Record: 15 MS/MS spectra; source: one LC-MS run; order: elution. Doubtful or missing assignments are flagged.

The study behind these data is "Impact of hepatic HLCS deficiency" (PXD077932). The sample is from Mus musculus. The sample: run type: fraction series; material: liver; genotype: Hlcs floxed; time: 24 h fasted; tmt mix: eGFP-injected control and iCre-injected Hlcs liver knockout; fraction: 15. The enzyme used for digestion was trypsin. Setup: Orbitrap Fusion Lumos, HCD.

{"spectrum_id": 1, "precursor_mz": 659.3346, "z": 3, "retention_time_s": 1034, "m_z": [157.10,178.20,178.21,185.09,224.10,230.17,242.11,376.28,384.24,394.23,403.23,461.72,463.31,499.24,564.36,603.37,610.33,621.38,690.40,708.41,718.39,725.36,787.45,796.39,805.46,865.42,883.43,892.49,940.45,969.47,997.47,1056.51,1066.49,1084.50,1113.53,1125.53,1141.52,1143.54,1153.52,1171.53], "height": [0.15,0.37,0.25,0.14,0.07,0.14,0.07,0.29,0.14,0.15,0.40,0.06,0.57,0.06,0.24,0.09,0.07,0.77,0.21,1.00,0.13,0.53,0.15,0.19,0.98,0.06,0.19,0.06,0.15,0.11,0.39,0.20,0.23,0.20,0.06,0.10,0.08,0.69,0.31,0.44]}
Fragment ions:
| m/z | ion |
|---|---|
| 376.28 | y1 |
| 463.31 | y2 |
| 564.36 | y3 |
| 621.38 | y4 |
| 708.41 | y5 |
| 805.46 | y6 |
| 403.23 | y6(2+) |
| 892.49 | y7 |
| 384.24 | b3 |
| 610.33 | b5 |
| 725.36 | b6 |
| 796.39 | b7 |
| 883.43 | b8 |
| 940.45 | b9 |
| 997.47 | b10 |
| 499.24 | b10(2+) |
| 1084.50 | b11 |
| 1171.53 | b12 |
| 603.37 | y4-H2O |
| 690.40 | y5-H2O |
| 787.45 | y6-H2O |
| 394.23 | y6-H2O(2+) |
| 865.42 | b8-H2O |
| 461.72 | b9-H2O(2+) |
| 1066.49 | b11-H2O |
| 1153.52 | b12-H2O |
| 969.47 | a10 |
| 1056.51 | a11 |
| 1143.54 | a12 |
| 157.10 | int(SP-CO) |
| 185.09 | int(SP) |
| 224.10 | int(PSG-H2O) |
| 242.11 | int(PSG) |
| 230.17 | tag ion |
Proposed peptides:
* VQRPEDASGGSSPSGTSK[TMT6plex] (99%)
Mass error: +0.5 ppm
Bond coverage: 14 of 17
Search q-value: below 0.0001
Protein's organism: Mus musculus
Measured neutral mass: 1974.982 Da

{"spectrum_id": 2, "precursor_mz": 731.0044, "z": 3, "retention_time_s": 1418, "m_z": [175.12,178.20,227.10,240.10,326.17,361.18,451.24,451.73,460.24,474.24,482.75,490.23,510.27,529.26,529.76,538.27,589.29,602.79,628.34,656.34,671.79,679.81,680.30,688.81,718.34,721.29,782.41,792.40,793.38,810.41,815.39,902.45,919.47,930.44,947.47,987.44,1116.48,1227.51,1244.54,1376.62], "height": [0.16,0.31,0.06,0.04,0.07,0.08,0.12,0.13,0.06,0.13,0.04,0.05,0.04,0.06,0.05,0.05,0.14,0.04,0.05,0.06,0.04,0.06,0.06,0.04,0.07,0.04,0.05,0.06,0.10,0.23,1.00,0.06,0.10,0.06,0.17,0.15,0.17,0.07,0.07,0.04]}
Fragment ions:
| m/z | ion |
|---|---|
| 175.12 | y1 |
| 361.18 | y3 |
| 490.23 | y4 |
| 589.29 | y5 |
| 718.34 | y6 |
| 815.39 | y7 |
| 987.44 | y9 |
| 1116.48 | y10 |
| 1244.54 | y11 |
| 656.34 | b5 |
| 810.41 | b7 |
| 947.47 | b8 |
| 474.24 | b8(2+) |
| 538.27 | b9(2+) |
| 602.79 | b10(2+) |
| 1376.62 | b12 |
| 688.81 | b12(2+) |
| 1227.51 | y11-NH3 |
| 240.10 | b2-H2O |
| 510.27 | b4-NH3 |
| 792.40 | b7-H2O |
| 793.38 | b7-NH3 |
| 930.44 | b8-NH3 |
| 529.26 | b9-H2O(2+) |
| 529.76 | b9-NH3(2+) |
| 679.81 | b12-H2O(2+) |
| 680.30 | b12-NH3(2+) |
| 628.34 | a5 |
| 782.41 | a7 |
| 919.47 | a8 |
| 227.10 | int(EP) |
| 326.17 | int(PEV) |
Proposed peptides:
* QELREPGHQEGDPEVEADR (99%)
Mass error: -1.1 ppm
Bond coverage: 11 of 18
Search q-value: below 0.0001
Protein's organism: Mus musculus
Measured neutral mass: 2189.991 Da

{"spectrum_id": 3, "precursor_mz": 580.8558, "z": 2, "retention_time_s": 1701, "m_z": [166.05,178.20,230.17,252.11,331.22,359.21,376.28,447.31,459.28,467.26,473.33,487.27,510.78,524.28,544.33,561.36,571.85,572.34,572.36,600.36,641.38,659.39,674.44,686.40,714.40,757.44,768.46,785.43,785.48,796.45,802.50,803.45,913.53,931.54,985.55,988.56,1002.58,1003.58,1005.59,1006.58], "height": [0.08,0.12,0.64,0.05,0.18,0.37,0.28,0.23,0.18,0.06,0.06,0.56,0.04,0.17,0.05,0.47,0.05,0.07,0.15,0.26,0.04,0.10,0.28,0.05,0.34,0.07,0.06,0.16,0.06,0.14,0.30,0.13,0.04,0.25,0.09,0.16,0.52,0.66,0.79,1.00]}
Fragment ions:
| m/z | ion |
|---|---|
| 376.28 | y1 |
| 447.31 | y2 |
| 561.36 | y4 |
| 674.44 | y5 |
| 802.50 | y6 |
| 359.21 | b1 |
| 487.27 | b2 |
| 600.36 | b3 |
| 714.40 | b5 |
| 785.43 | b6 |
| 544.33 | y4-NH3 |
| 785.48 | y6-NH3 |
| 331.22 | a1 |
| 459.28 | a2 |
| 572.36 | a3 |
| 686.40 | a5 |
| 757.44 | a6 |
| 571.85 | p-H2O(2+) |
| 572.34 | p-NH3(2+) |
| 230.17 | tag ion |
Proposed peptides:
* [TMT6plex]-EQLGGAK[TMT6plex] (98%)
Mass error: +0.3 ppm
Bond coverage: 5 of 6
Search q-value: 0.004
Protein's organism: Mus musculus
Measured neutral mass: 1159.697 Da

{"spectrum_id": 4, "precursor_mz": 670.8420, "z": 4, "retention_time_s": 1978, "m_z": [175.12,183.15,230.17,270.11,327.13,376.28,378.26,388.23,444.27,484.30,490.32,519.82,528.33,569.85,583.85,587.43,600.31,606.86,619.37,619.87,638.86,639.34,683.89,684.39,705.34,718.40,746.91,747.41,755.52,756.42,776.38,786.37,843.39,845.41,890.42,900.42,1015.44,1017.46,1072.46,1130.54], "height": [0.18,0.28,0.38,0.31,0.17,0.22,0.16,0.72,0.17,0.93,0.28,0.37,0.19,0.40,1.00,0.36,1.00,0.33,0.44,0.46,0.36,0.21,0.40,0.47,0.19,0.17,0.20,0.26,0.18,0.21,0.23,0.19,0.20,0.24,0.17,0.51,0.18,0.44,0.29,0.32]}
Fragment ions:
| m/z | ion |
|---|---|
| 175.12 | y1 |
| 388.23 | y4 |
| 600.31 | y6 |
| 786.37 | y8 |
| 843.39 | y9 |
| 900.42 | y10 |
| 1015.44 | y11 |
| 1072.46 | y12 |
| 587.43 | b1 |
| 755.52 | b3 |
| 378.26 | b3(2+) |
| 484.30 | b5(2+) |
| 519.82 | b6(2+) |
| 583.85 | b7(2+) |
| 619.37 | b8(2+) |
| 683.89 | b9(2+) |
| 718.40 | b10-H2O(2+) |
| 746.91 | b11-H2O(2+) |
| 270.11 | int(PGD) |
| 327.13 | int(GPGD) |
| 230.17 | tag ion |
| 619.87 | b8(2+) M+1 |
| 684.39 | b9(2+) M+1 |
| 747.41 | b11-H2O(2+) M+1 |
Proposed peptides:
* [TMT6plex]-K[TMT6plex]PAPDAQAESGPGDGGGEPDGGVR with an M+1 precursor (99%)
Bond coverage: 15 of 23
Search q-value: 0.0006
Protein's organism: Mus musculus
Measured neutral mass: 2679.339 Da (M+1 peak)

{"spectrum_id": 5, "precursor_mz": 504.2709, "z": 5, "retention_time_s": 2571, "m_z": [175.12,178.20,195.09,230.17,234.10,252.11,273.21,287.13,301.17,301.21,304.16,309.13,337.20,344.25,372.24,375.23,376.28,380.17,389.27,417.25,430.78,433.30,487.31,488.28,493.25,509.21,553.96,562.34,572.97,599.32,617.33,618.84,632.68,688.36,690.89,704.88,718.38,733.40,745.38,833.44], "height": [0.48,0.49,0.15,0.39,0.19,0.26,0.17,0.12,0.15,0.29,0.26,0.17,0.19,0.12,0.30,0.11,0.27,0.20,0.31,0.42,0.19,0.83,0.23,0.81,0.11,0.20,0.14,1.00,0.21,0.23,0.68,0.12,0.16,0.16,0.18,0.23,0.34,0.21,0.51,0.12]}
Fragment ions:
| m/z | ion |
|---|---|
| 175.12 | y1 |
| 304.16 | y2 |
| 417.25 | y3 |
| 488.28 | y4 |
| 617.33 | y5 |
| 688.36 | y6 |
| 745.38 | y7 |
| 301.21 | b1 |
| 372.24 | b2 |
| 287.13 | y2-NH3 |
| 599.32 | y5-H2O |
| 273.21 | a1 |
| 344.25 | a2 |
| 252.11 | int(GGH) |
| 309.13 | int(GGHG) |
| 230.17 | tag ion |
Proposed peptides:
* [TMT6plex]-AAW[Oxidation]GK[TMT6plex]IGGHGAEYGAEALER (20%)
* [TMT6plex]-AAWGK[TMT6plex]IGGH[Oxidation]GAEYGAEALER (15%)
Same sequence; the site is what is uncertain.
Measured neutral mass: 2516.318 Da

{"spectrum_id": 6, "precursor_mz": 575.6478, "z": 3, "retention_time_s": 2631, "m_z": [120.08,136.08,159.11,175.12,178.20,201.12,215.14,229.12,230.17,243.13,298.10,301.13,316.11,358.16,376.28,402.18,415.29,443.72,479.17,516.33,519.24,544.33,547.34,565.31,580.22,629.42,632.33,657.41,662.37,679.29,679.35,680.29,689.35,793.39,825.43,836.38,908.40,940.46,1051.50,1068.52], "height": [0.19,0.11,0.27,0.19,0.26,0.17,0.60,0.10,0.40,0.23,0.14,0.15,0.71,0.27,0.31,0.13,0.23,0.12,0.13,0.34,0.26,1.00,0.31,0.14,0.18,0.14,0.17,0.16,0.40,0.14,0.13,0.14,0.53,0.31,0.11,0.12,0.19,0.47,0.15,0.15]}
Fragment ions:
| m/z | ion |
|---|---|
| 175.12 | y1 |
| 565.31 | y4 |
| 679.35 | y5 |
| 793.39 | y6 |
| 940.46 | y7 |
| 1068.52 | y8 |
| 415.29 | b2 |
| 544.33 | b3 |
| 657.41 | b4 |
| 1051.50 | y8-NH3 |
| 516.33 | a3 |
| 629.42 | a4 |
| 120.08 | immonium F |
| 136.08 | immonium Y |
| 230.17 | tag ion |
Proposed peptides:
* K[TMT6plex]GEIQFNNYQVR (98%)
Mass error: +0.4 ppm
Bond coverage: 8 of 11
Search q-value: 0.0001
Measured neutral mass: 1723.922 Da

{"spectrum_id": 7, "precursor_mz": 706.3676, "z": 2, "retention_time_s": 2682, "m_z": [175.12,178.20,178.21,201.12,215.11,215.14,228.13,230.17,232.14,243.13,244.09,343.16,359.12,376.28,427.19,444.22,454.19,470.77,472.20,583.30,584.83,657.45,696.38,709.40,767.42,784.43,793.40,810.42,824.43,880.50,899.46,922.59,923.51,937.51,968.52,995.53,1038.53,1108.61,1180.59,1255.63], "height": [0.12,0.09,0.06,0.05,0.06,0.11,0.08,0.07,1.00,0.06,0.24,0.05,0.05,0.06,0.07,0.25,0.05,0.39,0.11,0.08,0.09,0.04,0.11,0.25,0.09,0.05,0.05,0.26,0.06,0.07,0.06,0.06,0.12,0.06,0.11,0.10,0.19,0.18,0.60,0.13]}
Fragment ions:
| m/z | ion |
|---|---|
| 175.12 | y1 |
| 232.14 | y2 |
| 444.22 | y4 |
| 470.77 | y8(2+) |
| 584.83 | y10(2+) |
| 244.09 | b3 |
| 472.20 | b5 |
| 968.52 | b9 |
| 1180.59 | b11 |
| 215.11 | y2-NH3 |
| 427.19 | y4-NH3 |
| 583.30 | y5-NH3 |
| 696.38 | y6-NH3 |
| 810.42 | y7-NH3 |
| 923.51 | y8-NH3 |
| 1038.53 | y9-NH3 |
| 454.19 | b5-H2O |
| 215.14 | int(EL-CO) |
| 228.13 | int(IN) |
| 243.13 | int(EL) |
| 343.16 | int(DIN) |
Proposed peptides:
* GGELDINLRPDGR (90%)
Mass error: -0.6 ppm
Bond coverage: 5 of 12
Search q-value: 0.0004
Protein's organism: Mus musculus
Measured neutral mass: 1410.721 Da

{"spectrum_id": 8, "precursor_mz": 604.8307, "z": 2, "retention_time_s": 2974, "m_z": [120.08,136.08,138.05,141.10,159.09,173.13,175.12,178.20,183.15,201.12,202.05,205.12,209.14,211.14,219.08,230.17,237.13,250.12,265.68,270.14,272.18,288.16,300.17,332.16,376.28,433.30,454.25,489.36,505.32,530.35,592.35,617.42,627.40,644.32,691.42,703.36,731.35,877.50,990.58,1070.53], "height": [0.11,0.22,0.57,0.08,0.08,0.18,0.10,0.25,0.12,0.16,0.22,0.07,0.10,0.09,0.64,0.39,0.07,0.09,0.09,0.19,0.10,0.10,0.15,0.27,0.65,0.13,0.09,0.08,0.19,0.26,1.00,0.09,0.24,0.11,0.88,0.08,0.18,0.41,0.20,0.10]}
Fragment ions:
| m/z | ion |
|---|---|
| 376.28 | y1 |
| 505.32 | y2 |
| 592.35 | y3 |
| 691.42 | y4 |
| 877.50 | y5 |
| 990.58 | y6 |
| 219.08 | b2 |
| 332.16 | b3 |
| 454.25 | b4-CH4SO |
| 272.18 | int(LW-CO) |
| 300.17 | int(LW) |
| 159.09 | immonium W |
| 230.17 | tag ion |
Proposed peptides:
* AM[Oxidation]LWVSEK[TMT6plex] (99%)
Mass error: -0.4 ppm
Bond coverage: 6 of 7
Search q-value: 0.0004
Protein's organism: Mus musculus
Measured neutral mass: 1207.647 Da

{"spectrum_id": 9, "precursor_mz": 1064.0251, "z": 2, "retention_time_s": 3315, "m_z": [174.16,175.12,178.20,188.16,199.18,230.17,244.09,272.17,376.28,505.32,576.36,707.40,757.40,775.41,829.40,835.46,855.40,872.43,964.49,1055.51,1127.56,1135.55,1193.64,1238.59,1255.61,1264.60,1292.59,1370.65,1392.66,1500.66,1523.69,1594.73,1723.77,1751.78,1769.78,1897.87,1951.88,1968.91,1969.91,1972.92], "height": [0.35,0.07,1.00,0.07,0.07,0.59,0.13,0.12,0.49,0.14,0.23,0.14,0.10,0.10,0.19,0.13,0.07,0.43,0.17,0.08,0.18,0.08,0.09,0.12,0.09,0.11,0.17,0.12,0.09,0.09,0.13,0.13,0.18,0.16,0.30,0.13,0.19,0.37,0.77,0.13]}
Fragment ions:
| m/z | ion |
|---|---|
| 376.28 | y1 |
| 505.32 | y2 |
| 576.36 | y3 |
| 707.40 | y4 |
| 835.46 | y5 |
| 964.49 | y6 |
| 1127.56 | y7 |
| 1255.61 | y8 |
| 1370.65 | y9 |
| 829.40 | y11(2+) |
| 757.40 | b6 |
| 872.43 | b7 |
| 1292.59 | b10 |
| 1751.78 | b14 |
| 1238.59 | y8-NH3 |
| 855.40 | b7-NH3 |
| 199.18 | a2 |
| 1264.60 | a10 |
| 1723.77 | a14 |
| 1055.51 | p-NH3(2+) |
| 244.09 | int(NE) |
| 230.17 | tag ion |
Proposed peptides:
* ILNEMRDQYEQMAEK[TMT6plex] (99%)
Mass error: +0.8 ppm
Bond coverage: 10 of 14
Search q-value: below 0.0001
Measured neutral mass: 2126.036 Da

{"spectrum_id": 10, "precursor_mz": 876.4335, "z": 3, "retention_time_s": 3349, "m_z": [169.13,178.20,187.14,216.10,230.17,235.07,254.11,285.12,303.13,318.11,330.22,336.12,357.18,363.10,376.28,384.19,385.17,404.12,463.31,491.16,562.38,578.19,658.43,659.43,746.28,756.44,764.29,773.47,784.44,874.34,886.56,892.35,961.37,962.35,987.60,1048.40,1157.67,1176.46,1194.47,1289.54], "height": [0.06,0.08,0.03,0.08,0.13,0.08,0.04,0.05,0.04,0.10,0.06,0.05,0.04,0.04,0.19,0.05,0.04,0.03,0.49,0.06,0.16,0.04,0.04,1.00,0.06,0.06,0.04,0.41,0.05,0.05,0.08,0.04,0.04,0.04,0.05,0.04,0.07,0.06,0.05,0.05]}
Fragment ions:
| m/z | ion |
|---|---|
| 376.28 | y1 |
| 463.31 | y2 |
| 562.38 | y3 |
| 659.43 | y4 |
| 330.22 | y4(2+) |
| 773.47 | y5 |
| 886.56 | y6 |
| 987.60 | y7 |
| 216.10 | b2 |
| 303.13 | b3 |
| 764.29 | b7 |
| 892.35 | b8 |
| 1194.47 | b11 |
| 756.44 | y5-NH3 |
| 1157.67 | y9-CH4SO |
| 285.12 | b3-H2O |
| 384.19 | b4-H2O |
| 385.17 | b4-NH3 |
| 746.28 | b7-H2O |
| 874.34 | b8-H2O |
| 961.37 | b9-H2O |
| 962.35 | b9-NH3 |
| 1048.40 | b10-H2O |
| 1176.46 | b11-H2O |
| 1289.54 | b12-H2O |
| 235.07 | int(SM[Oxidation]) |
| 318.11 | int(SM[Oxidation]T-H2O) |
| 336.12 | int(SM[Oxidation]T) |
| 363.10 | int(SC[Carbamidomethyl]D) |
| 404.12 | int(C[Carbamidomethyl]DQ) |
| 491.16 | int(SC[Carbamidomethyl]DQ) |
| 230.17 | tag ion |
Proposed peptides:
* QSSVSC[Carbamidomethyl]DQSSQLVSM[Oxidation]TLNPVSK[TMT6plex] (99%)
Mass error: +0.2 ppm
Bond coverage: 12 of 21
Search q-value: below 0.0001
Protein's organism: Mus musculus
Measured neutral mass: 2626.279 Da

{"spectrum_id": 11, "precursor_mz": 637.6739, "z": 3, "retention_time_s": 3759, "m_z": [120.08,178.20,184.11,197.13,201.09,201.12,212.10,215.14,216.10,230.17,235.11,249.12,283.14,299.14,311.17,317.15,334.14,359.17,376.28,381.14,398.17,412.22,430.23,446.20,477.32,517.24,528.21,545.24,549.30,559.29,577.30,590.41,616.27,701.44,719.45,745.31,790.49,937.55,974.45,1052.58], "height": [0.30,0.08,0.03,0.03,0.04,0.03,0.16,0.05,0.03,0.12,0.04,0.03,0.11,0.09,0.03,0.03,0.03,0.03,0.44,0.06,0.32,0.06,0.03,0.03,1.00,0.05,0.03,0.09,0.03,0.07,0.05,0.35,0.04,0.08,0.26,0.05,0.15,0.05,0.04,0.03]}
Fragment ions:
| m/z | ion |
|---|---|
| 376.28 | y1 |
| 477.32 | y2 |
| 590.41 | y3 |
| 719.45 | y4 |
| 790.49 | y5 |
| 937.55 | y6 |
| 1052.58 | y7 |
| 201.12 | b2 |
| 430.23 | b4 |
| 577.30 | b5 |
| 974.45 | b9 |
| 701.44 | y4-H2O |
| 311.17 | b3-H2O |
| 412.22 | b4-H2O |
| 559.29 | b5-H2O |
| 549.30 | a5 |
| 184.11 | int(PN-CO) |
| 197.13 | int(IT-H2O) |
| 201.09 | int(AE) |
| 212.10 | int(PN) |
| 215.14 | int(IT) |
| 216.10 | int(SQ) |
| 249.12 | int(TF) |
| 283.14 | int(PNA) |
| 299.14 | int(SQT-H2O) |
| 317.15 | int(SQT) |
| 334.14 | int(ADF) |
| 359.17 | int(FPN) |
| 398.17 | int(PNAD) |
| 545.24 | int(PNADF) |
| 616.27 | int(PNADFA) |
| 120.08 | immonium F |
| 230.17 | tag ion |
Proposed peptides:
* LSQTFPNADFAEITK[TMT6plex] (99%)
Mass error: +0.5 ppm
Bond coverage: 10 of 14
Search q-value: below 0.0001
Protein's organism: Mus musculus
Measured neutral mass: 1910.000 Da

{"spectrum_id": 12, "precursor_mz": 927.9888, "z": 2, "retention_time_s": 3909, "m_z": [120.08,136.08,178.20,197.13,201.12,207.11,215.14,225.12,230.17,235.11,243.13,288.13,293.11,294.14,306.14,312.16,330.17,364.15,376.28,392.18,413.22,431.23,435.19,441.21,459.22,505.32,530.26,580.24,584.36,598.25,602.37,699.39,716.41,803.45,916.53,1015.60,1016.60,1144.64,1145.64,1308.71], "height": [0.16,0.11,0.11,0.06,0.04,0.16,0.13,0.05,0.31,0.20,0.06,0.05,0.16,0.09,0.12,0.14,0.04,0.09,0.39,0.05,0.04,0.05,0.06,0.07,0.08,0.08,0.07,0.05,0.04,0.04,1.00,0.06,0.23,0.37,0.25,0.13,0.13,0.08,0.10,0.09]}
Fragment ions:
| m/z | ion |
|---|---|
| 376.28 | y1 |
| 505.32 | y2 |
| 602.37 | y3 |
| 716.41 | y4 |
| 803.45 | y5 |
| 916.53 | y6 |
| 1015.60 | y7 |
| 1144.64 | y8 |
| 243.13 | b2 |
| 330.17 | b3 |
| 584.36 | y3-H2O |
| 699.39 | y4-NH3 |
| 225.12 | b2-H2O |
| 312.16 | b3-H2O |
| 459.22 | b4-H2O |
| 530.26 | b5-H2O |
| 215.14 | a2 |
| 201.12 | int(IS) |
| 207.11 | int(SF-CO) |
| 235.11 | int(SF) |
| 288.13 | int(SFA-H2O) |
| 293.11 | int(YE) |
| 306.14 | int(SFA) |
| 364.15 | int(AYE) |
| 392.18 | int(YEV) |
| 120.08 | immonium F |
| 136.08 | immonium Y |
| 230.17 | tag ion |
| 1016.60 | y7 M+1 |
| 1145.64 | y8 M+1 |
Proposed peptides:
* EISFAYEVLSNPEK[TMT6plex] (99%)
Mass error: +0.9 ppm
Bond coverage: 10 of 13
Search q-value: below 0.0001
Protein's organism: Mus musculus
Measured neutral mass: 1853.963 Da

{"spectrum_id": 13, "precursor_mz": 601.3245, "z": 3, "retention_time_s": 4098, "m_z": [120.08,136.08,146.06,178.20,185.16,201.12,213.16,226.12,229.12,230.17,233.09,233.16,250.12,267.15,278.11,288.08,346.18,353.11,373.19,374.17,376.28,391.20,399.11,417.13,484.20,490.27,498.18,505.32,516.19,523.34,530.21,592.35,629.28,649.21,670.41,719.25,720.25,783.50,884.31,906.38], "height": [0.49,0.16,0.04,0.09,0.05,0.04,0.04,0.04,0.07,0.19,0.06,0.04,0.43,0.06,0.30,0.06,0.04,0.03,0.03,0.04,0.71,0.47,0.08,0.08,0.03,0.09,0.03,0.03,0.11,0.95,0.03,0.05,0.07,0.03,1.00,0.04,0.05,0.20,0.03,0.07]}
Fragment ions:
| m/z | ion |
|---|---|
| 376.28 | y1 |
| 523.34 | y2 |
| 670.41 | y3 |
| 783.50 | y4 |
| 278.11 | b2 |
| 391.20 | b3 |
| 490.27 | b4 |
| 906.38 | b8 |
| 373.19 | b3-H2O |
| 374.17 | b3-NH3 |
| 250.12 | a2 |
| 185.16 | int(IV-CO) |
| 201.12 | int(VE-CO) |
| 213.16 | int(IV) |
| 229.12 | int(VE) |
| 288.08 | int(DGD) |
| 417.13 | int(EDGD) |
| 120.08 | immonium F |
| 136.08 | immonium Y |
| 230.17 | tag ion |
Proposed peptides:
* NYIVEDGDIIFFK[TMT6plex] (99%)
Mass error: +0.9 ppm
Bond coverage: 8 of 12
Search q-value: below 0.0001
Protein's organism: Mus musculus
Measured neutral mass: 1800.952 Da

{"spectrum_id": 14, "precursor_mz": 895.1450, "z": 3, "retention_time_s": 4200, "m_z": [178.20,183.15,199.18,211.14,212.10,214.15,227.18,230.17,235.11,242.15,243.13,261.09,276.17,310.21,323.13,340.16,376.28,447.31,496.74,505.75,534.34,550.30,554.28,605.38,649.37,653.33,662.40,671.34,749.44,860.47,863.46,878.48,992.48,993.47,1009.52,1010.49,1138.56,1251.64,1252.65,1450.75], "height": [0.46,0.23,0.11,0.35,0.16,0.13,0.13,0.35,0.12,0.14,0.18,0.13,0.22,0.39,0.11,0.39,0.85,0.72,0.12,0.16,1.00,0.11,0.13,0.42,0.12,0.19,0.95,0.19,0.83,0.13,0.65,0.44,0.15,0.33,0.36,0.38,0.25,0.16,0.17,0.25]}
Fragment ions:
| m/z | ion |
|---|---|
| 376.28 | y1 |
| 447.31 | y2 |
| 534.34 | y3 |
| 605.38 | y4 |
| 662.40 | y5 |
| 749.44 | y6 |
| 878.48 | y7 |
| 1009.52 | y8 |
| 1138.56 | y9 |
| 1251.64 | y10 |
| 242.15 | b2 |
| 671.34 | b6 |
| 1010.49 | b9 |
| 860.47 | y7-H2O |
| 653.33 | b6-H2O |
| 992.48 | b9-H2O |
| 993.47 | b9-NH3 |
| 214.15 | a2 |
| 183.15 | int(PL-CO) |
| 199.18 | int(LI-CO) |
| 211.14 | int(PL) |
| 212.10 | int(NP) |
| 227.18 | int(LI) |
| 243.13 | int(LE) |
| 261.09 | int(EM) |
| 310.21 | int(PLV) |
| 340.16 | int(PNQ) |
| 550.30 | int(PNQPL) |
| 649.37 | int(PNQPLV) |
| 230.17 | tag ion |
| 1252.65 | y10 M+1 |
Proposed peptides:
* QLIDSNPNQPLVILEMESGASAK[TMT6plex] (99%)
Mass error: +1.1 ppm
Bond coverage: 13 of 22
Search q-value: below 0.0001
Protein's organism: Mus musculus
Measured neutral mass: 2682.413 Da

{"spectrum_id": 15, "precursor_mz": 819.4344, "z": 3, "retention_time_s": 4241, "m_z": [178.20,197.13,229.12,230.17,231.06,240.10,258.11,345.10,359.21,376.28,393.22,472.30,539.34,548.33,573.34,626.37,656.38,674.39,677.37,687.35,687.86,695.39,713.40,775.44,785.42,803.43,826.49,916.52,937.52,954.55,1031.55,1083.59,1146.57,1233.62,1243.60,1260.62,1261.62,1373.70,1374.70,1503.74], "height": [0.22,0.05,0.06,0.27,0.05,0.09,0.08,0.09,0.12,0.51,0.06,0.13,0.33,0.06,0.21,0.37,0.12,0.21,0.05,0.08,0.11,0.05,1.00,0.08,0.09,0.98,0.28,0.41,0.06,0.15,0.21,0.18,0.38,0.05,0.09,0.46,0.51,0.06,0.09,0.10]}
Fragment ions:
| m/z | ion |
|---|---|
| 376.28 | y1 |
| 539.34 | y2 |
| 626.37 | y3 |
| 713.40 | y4 |
| 826.49 | y5 |
| 954.55 | y6 |
| 1083.59 | y7 |
| 359.21 | b1 |
| 472.30 | b2 |
| 573.34 | b3 |
| 674.39 | b4 |
| 803.43 | b5 |
| 916.52 | b6 |
| 1031.55 | b7 |
| 1146.57 | b8 |
| 1260.62 | b9 |
| 1373.70 | b10 |
| 695.39 | y4-H2O |
| 937.52 | y6-NH3 |
| 656.38 | b4-H2O |
| 785.42 | b5-H2O |
| 1243.60 | b9-NH3 |
| 775.44 | a5 |
| 229.12 | int(ID) |
| 231.06 | int(DN[Deamidated]) |
| 240.10 | int(EQ-H2O) |
| 258.11 | int(EQ) |
| 345.10 | int(DN[Deamidated]N) |
| 230.17 | tag ion |
| 1261.62 | b9 M+1 |
| 1374.70 | b10 M+1 |
Proposed peptides:
* [TMT6plex]-ELTTEIDN[Deamidated]NIEQISSYK[TMT6plex] (90%)
* [TMT6plex]-ELTTEIDNN[Deamidated]IEQISSYK[TMT6plex] (5%)
Same sequence; the site is what is uncertain.
Mass error: +3.2 ppm
Bond coverage: 16 of 16
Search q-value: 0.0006
Protein's organism: Homo sapiens
Measured neutral mass: 2455.281 Da